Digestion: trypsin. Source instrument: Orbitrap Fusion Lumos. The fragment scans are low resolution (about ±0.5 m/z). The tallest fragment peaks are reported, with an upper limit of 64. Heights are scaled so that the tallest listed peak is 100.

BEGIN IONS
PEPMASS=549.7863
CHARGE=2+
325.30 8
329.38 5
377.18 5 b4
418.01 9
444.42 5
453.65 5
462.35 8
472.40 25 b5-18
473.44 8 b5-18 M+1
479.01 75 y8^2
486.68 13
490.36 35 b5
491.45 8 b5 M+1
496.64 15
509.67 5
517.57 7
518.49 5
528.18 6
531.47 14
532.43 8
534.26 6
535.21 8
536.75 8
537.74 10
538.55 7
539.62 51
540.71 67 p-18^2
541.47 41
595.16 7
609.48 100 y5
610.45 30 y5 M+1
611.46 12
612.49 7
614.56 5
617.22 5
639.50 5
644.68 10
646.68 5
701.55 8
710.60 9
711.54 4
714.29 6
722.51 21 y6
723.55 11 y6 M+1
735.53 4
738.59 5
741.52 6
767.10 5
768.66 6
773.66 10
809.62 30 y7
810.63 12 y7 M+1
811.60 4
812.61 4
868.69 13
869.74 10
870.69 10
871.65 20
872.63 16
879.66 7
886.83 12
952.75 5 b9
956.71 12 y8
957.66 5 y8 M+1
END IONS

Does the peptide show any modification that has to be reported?
Yes. Modification(s): oxidation on M7.

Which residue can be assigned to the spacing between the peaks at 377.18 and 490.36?
gap=113.18; residue=leucine or isoleucine (L/I); residue mass=113.08

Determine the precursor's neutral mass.
The neutral mass is 1097.558 Da, from (m/z − 1.00728) × 2.

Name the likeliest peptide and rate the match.
#1 AAFSLPM[Oxidation]FAK (98%)

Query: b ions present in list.
b4, b5 and b9.

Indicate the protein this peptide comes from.
spermidine synthase (SELMODRAFT_271631, D8SJB9), residues 346 to 355 (not unique: other genes encoding it, 1).

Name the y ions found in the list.
y5, y6, y7 and y8.